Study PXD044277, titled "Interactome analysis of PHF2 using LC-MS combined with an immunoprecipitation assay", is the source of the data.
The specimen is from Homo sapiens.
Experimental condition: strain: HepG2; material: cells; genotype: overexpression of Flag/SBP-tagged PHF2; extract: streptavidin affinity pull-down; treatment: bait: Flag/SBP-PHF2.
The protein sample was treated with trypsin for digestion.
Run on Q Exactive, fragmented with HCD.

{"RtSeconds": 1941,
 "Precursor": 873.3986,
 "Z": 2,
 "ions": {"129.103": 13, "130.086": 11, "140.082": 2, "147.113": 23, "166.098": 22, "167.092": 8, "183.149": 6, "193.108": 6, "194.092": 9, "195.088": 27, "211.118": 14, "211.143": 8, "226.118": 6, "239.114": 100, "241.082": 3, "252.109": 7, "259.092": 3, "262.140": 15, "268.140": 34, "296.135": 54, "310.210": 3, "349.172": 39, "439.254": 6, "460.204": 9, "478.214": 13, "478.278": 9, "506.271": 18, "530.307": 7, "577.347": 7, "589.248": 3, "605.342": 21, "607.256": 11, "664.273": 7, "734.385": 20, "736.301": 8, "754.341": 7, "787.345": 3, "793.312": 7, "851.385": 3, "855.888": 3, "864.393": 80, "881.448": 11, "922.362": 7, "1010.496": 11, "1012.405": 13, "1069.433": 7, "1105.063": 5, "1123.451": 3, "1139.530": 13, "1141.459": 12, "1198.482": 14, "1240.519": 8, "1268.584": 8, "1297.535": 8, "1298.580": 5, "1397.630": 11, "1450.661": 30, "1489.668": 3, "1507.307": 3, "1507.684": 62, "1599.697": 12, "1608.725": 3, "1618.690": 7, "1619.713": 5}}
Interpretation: H[+57.0215]TPLVEFEEEESDK (25%); else another sequence or form (75%)
Marked peaks: 147.113 (y1); 262.140 (y2); 349.172 (y3); 478.214 (y4); 607.256 (y5); 736.301 (y6); 1012.405 (y8); 1141.459 (y9); 1240.519 (y10); 1450.661 (y12); 296.135 (b2); 506.271 (b4); 605.342 (b5); 734.385 (b6); 881.448 (b7); 1010.496 (b8); 1139.530 (b9); 1268.584 (b10); 1397.630 (b11); 1599.697 (b13); 129.103 (y1-H2O); 130.086 (y1-NH3); 460.204 (y4-H2O); 589.248 (y5-H2O); 1123.451 (y9-H2O); 167.092 (a1); 268.140 (a2); 478.278 (a4); 577.347 (a5); 864.393 (precursor-H2O^2); 183.149 (int PL-CO); 211.143 (int PL); 241.082 (int EE-H2O); 259.092 (int EE); 310.210 (int PLV); 439.254 (int PLVE)